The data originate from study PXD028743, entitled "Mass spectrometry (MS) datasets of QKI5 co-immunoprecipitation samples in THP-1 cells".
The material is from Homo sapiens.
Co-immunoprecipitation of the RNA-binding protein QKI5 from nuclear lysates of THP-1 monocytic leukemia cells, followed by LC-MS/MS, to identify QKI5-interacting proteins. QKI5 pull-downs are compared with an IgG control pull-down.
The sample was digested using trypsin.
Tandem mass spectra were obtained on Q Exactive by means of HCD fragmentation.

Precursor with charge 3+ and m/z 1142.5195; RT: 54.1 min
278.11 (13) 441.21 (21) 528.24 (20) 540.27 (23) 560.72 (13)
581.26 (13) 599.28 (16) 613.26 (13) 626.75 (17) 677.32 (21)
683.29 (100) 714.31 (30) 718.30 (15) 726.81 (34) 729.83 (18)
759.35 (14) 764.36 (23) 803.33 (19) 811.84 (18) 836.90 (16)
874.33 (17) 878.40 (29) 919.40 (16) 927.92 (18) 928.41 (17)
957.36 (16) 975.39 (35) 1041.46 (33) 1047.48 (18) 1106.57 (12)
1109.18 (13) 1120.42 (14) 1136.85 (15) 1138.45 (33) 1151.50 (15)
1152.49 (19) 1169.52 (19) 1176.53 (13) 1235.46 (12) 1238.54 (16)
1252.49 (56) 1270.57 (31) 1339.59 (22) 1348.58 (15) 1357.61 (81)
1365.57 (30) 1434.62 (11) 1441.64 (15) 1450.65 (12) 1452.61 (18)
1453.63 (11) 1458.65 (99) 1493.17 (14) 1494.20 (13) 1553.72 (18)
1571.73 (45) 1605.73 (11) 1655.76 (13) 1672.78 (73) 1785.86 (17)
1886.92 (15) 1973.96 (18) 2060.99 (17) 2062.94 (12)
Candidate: TPQNSADC(cam)TYNLSSTLTLTSTQYNSHKEYT, probability 0.55 / PTQNSADC(cam)TYNLSSTLTLTSTQYNSHKEYT, probability 0.45
Two adjacent residues could be the other way round.
Neutral mass: 3424.537 Da
Peak identities for the leading candidate: int YN (278.11) | b4 (441.21) | b5 (528.24) | y4 (540.27) | b6-H2O (581.26) | b6 (599.28) | int PQNSAD (613.26) | y5 (677.32) | b7 (714.31) | y12(2+) (729.83) | y6 (764.36) | y14(2+) (836.90) | b8 (874.33) | y7 (878.40) | b9-H2O (957.36) | b9 (975.39) | y8 (1041.46) | precursor-NH3(3+) (1136.85) | b10 (1138.45) | y9-H2O (1151.50) | y9-NH3 (1152.49) | y9 (1169.52) | b11-NH3 (1235.46) | b11 (1252.49) | y10 (1270.57) | y11-H2O (1339.59) | y11 (1357.61) | b12 (1365.57) | b13 (1452.61) | y12 (1458.65) | y26(2+) (1493.17) | y13-H2O (1553.72) | y13 (1571.73) | y28-NH3(2+) (1605.73) | y14-NH3 (1655.76) | y14 (1672.78) | y15 (1785.86) | y16 (1886.92) | y17 (1973.96) | y18 (2060.99)